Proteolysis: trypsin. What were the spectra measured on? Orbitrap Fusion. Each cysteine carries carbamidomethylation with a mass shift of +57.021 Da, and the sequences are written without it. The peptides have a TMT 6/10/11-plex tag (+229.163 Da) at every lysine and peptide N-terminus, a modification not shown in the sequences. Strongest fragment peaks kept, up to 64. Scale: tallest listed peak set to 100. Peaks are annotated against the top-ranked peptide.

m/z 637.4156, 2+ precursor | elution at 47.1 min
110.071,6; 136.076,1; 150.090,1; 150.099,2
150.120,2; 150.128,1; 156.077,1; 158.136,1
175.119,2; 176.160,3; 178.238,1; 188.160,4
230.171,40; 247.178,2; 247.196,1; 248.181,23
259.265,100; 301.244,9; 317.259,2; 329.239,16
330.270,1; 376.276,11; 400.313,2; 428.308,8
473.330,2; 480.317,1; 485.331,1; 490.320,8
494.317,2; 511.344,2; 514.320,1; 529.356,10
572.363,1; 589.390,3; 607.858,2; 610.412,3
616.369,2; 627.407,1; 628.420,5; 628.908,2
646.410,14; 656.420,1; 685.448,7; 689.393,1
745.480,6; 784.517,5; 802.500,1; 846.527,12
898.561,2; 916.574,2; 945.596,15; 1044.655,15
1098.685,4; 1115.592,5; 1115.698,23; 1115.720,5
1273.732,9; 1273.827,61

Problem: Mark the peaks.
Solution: 376.276: y_1 +K; 490.320: y_2 +N; 589.390: y_3 +V; 646.410: y_4 +G; 745.480: y_5 +V; 846.527: y_6 +T; 945.596: y_7 +V; 329.239: b_1 +V; 428.308: b_2 +V; 529.356: b_3 +T; 628.420: b_4 +V; 685.448: b_5 +G; 784.517: b_6 +V; 898.561: b_7 +N; 572.363: y_3-NH3; 511.344: b_3-H2O; 610.412: b_4-H2O; 301.244: a_1; 400.313: a_2; 628.908: prec-NH3++; 1273.827: prec; 230.171: tag ion

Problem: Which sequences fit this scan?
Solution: VVTVGVNK (confidence 99%)

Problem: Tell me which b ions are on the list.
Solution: b1, b2, b3, b4, b5, b6 and b7.

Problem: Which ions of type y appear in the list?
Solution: y1, y2, y3, y4, y5, y6 and y7.